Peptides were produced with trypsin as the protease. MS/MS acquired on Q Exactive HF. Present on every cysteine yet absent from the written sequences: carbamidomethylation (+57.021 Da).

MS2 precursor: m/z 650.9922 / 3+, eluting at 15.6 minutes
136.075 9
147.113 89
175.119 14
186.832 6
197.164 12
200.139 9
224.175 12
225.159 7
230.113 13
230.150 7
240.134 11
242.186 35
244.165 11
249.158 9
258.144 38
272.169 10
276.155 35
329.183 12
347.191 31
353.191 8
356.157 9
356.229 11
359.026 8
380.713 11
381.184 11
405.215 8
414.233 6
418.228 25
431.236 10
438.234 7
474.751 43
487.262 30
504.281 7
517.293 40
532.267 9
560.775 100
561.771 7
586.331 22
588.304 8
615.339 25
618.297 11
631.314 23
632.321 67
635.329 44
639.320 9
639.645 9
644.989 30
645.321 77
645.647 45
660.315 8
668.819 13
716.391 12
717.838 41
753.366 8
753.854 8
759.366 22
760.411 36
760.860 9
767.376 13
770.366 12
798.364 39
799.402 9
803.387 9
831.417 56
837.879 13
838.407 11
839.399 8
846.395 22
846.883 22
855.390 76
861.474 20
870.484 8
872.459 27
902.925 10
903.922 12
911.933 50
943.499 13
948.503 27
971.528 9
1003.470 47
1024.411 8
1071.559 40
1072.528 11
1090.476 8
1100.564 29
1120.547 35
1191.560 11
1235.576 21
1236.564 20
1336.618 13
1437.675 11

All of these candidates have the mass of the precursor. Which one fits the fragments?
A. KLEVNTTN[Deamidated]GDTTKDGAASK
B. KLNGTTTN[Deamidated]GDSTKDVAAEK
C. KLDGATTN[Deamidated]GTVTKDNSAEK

Chosen: B (KLNGTTTN[Deamidated]GDSTKDVAAEK). Matched b and y ions: 5 for A, 35 for B and 10 for C.

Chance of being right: 99%
Marked peaks: y1 (147.113), b2-H2O (224.175), b2-NH3 (225.159), internal-TK (230.150), b2 (242.186), y2-H2O (258.144), y2 (276.155), y3-H2O (329.183), y3 (347.191), b3 (356.229), y7++ (380.713), internal-KDVA (414.233), y4 (418.228), y8++ (431.236), y9++ (474.751), y5 (517.293), y10++ (532.267), y11++ (560.775), b6 (615.339), y12++ (618.297), y6 (632.321), precursor-H2O+++ (644.989), precursor-NH3+++ (645.321), b13++ (660.315), y13++ (668.819), b7 (716.391), b14++ (717.838), y7 (760.411), y15-H2O++ (760.860), b15++ (767.376), y16++ (798.364), b8 (831.417), b17++ (838.407), y17-H2O++ (846.395), y17-NH3++ (846.883), y17++ (855.390), y8 (861.474), b18++ (902.925), y18++ (911.933), y9 (948.503), b10 (1003.470), y11 (1120.547), b12 (1191.560), y12 (1235.576), y13 (1336.618), y14 (1437.675)